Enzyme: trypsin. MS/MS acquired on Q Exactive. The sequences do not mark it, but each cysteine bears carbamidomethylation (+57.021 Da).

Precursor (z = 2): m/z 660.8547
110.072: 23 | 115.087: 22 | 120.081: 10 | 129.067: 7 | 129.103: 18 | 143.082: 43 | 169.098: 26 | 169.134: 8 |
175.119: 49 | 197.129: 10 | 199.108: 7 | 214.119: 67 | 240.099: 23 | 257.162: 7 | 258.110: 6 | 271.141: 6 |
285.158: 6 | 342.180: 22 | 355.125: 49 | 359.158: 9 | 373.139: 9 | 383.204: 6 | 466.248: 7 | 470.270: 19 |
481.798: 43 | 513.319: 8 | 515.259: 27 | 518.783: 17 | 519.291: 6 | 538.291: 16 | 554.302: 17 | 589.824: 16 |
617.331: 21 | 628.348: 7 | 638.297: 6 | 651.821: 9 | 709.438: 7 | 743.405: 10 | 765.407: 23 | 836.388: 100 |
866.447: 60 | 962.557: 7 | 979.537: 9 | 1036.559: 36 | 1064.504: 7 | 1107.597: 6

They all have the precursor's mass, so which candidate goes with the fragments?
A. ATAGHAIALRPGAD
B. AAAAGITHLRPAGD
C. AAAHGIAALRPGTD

The answer is B.

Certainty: almost certain
Annotation: 359.158 y4; 515.259 y5; 628.348 y6; 765.407 y7; 383.204 y7++; 866.447 y8; 979.537 y9; 1036.559 y10; 518.783 y10++; 1107.597 y11; 554.302 y11++; 589.824 y12++; 143.082 b2; 214.119 b3; 285.158 b4; 342.180 b5; 962.557 b10; 115.087 a2; 257.162 a4; 129.067 int AG; 169.098 int PA; 271.141 int AAAG; 110.072 imm(H)